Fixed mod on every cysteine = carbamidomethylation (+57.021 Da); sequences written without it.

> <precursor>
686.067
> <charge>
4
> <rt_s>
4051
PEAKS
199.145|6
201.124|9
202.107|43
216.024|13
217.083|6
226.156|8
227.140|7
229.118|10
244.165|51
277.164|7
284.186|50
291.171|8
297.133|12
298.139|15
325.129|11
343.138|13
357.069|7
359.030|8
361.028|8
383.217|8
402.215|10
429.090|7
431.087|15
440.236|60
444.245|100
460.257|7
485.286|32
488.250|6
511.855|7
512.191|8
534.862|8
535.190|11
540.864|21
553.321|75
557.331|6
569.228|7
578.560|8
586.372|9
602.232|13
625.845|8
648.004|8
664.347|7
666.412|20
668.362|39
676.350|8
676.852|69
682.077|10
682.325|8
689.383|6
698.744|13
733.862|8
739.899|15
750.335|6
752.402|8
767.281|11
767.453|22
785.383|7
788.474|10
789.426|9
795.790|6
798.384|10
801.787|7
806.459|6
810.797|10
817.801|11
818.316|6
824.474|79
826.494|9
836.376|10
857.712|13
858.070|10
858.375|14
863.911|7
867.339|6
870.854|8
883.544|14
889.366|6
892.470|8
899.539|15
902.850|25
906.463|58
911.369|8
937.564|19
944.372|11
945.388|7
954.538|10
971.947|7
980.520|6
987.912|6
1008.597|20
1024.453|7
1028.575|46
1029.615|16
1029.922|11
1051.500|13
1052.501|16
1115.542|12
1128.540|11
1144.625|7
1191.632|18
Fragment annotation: 383.22 -> y3 +HAR; 440.24 -> y4 +G; 553.32 -> y5 +I; 277.16 -> y5²⁺; 666.41 -> y6 +I; 767.45 -> y7 +T; 824.47 -> y8 +G; 937.56 -> y9 +I; 1008.60 -> y10 +A; 857.71 -> y25³⁺; 767.28 -> b15²⁺; 810.80 -> b16²⁺ +S; 867.34 -> b17²⁺ +L; 902.85 -> b18²⁺ +A; 987.91 -> b20²⁺ +IG; 806.46 -> y8-H2O; 798.38 -> y16-NH3²⁺; 971.95 -> y19-NH3²⁺; 1051.50 -> y20-H2O²⁺; 801.79 -> b16-H2O²⁺
Rank 1: AVSGGYSCVTM[+15.9949]GGDHSLAIGTIIGHAR with a calcium ion in place of two protons (+37.947 Da); the site is not settled, 40%

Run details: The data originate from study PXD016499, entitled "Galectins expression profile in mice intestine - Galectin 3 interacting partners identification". Sample origin: Mus musculus. Sample details: strain: C57BL/6; material: jejunum enterocytes. Protease: trypsin. Precursor fragmentation: HCD.